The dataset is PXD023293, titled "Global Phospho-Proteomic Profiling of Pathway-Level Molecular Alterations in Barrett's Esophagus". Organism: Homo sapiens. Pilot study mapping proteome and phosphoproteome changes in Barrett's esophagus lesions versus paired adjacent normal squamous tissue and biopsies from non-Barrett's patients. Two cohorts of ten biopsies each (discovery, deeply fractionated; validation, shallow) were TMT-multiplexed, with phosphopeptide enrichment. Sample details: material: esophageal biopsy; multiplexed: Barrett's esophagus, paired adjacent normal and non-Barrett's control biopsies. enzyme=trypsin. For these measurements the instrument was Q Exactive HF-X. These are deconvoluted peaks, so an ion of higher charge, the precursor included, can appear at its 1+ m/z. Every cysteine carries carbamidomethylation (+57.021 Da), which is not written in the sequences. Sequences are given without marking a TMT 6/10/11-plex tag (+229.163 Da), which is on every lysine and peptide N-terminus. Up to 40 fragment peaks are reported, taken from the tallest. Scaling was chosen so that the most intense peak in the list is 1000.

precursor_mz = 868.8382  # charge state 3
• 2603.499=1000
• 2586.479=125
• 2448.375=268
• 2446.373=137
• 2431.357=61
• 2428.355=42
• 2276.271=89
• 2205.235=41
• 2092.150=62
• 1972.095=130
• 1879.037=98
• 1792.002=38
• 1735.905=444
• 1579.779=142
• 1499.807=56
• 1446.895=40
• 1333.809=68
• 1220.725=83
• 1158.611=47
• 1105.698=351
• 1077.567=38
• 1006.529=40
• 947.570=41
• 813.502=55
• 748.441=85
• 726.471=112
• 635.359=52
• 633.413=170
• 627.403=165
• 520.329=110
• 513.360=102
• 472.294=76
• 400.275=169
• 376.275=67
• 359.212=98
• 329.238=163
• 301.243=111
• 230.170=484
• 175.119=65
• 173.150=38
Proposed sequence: VALNVSCANLLDKDIGSK
Posterior probability: 0.99
PTMs: only the fixed ones; Theoretical neutral mass: 2603.4925 Da; Backbone bonds with an ion: 14 of 17; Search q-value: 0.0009; From protein: Copine-3 (CPNE3, O75131); Location: 9-26; Stretches of unproven order: C7-N9, G16-S17
Fragment annotation: [(376.275, "y1"), (520.329, "y3"), (633.413, "y4"), (748.441, "y5"), (1105.698, "y6"), (1220.725, "y7"), (1333.809, "y8"), (1446.895, "y9"), (1792.002, "y12"), (1879.037, "y13"), (2092.150, "y15"), (2205.235, "y16"), (2276.271, "y17"), (329.238, "b1"), (400.275, "b2"), (513.360, "b3"), (627.403, "b4"), (726.471, "b5"), (813.502, "b6"), (1158.611, "b9"), (1499.807, "b12"), (1972.095, "b14"), (301.243, "a1"), (230.170, "tag ion")]